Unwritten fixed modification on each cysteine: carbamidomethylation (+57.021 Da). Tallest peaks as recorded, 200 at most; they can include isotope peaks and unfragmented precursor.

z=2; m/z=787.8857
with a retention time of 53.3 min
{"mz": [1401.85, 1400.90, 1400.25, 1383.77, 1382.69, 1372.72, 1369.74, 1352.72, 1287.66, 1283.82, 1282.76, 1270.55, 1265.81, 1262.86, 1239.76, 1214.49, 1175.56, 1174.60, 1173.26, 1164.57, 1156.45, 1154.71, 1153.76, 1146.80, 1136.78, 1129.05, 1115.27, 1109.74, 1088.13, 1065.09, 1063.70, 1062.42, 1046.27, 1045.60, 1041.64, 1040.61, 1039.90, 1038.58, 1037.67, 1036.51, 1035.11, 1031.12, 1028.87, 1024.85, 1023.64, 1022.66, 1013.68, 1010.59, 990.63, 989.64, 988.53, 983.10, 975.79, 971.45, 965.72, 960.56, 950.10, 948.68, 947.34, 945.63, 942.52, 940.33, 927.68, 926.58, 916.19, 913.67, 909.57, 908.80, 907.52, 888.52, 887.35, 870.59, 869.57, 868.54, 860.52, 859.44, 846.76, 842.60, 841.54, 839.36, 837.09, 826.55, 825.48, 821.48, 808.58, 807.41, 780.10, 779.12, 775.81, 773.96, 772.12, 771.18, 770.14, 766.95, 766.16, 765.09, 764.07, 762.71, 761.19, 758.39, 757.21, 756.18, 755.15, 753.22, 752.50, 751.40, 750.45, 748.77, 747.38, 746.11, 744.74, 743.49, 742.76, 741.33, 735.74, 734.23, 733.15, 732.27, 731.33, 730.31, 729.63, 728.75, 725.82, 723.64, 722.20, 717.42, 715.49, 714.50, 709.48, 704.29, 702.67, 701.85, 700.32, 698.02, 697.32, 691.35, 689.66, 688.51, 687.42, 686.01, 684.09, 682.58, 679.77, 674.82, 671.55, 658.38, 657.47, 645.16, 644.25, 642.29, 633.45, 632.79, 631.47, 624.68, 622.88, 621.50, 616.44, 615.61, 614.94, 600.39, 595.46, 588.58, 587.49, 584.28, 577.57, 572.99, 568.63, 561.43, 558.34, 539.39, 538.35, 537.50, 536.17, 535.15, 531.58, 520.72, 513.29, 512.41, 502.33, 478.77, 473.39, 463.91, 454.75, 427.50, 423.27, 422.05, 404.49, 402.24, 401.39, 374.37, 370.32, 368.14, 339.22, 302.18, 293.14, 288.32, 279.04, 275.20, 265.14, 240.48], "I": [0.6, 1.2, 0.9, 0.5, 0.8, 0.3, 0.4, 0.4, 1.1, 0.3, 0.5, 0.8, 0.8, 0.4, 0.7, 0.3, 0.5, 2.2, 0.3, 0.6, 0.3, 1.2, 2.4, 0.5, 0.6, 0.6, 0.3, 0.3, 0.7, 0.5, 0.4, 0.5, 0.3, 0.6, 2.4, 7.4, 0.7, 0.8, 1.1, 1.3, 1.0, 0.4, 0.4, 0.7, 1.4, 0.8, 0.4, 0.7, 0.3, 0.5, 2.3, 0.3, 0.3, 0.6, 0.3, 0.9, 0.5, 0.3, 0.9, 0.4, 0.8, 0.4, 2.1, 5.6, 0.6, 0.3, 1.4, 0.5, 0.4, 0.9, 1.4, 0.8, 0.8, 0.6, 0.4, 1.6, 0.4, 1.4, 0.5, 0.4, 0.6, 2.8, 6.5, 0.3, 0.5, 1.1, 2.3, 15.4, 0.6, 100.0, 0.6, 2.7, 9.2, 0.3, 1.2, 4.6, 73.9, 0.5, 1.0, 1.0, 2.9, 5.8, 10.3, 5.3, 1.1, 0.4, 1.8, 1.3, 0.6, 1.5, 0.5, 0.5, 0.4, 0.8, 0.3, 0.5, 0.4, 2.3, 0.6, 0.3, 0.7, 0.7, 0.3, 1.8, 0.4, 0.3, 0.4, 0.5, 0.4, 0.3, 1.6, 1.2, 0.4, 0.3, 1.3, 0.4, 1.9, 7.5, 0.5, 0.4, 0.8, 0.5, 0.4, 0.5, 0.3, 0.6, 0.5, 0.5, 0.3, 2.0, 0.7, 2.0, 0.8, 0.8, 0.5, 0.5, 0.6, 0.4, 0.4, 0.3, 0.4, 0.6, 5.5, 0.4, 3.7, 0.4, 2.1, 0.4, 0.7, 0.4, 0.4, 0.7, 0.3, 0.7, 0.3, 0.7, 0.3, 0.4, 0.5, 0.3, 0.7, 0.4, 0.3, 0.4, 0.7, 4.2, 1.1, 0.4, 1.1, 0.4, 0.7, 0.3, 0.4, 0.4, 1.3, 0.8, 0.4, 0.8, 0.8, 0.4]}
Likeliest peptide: M(ox)YE(-h2o)LNTHTGEIIR, 90%
Precursor error: +0.6 ppm | Explained intensity: 18% | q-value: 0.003 | Protein match: Uncharacterized protein SAV1921 (SAV1921, Q99SW6) | Residues: 112-124 | Protein's organism: Staphylococcus aureus
Assigned peaks: parent-H2O²⁺ at 779.12, y6 at 688.51, y9 at 1040.61, y7 at 825.48, y8 at 926.58, y5 at 587.49, y10²⁺ at 577.57, y7+i at 826.55, y10 at 1153.76, y9+i at 1041.64, b6-H2O at 732.27, b8 at 988.53, b10 at 1174.60, y8+i at 927.68, y6+i at 689.66, y10+i at 1154.71, y5+i at 588.58, b10+i at 1175.56, b8+i at 989.64, b6-H2O+i at 733.15

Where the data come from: The sample material stems from Staphylococcus aureus subsp. aureus str. Newman. Peptides were produced with trypsin as the protease. Fragmentation: CID. Low-resolution MS/MS; allow 0.5 m/z on fragment masses.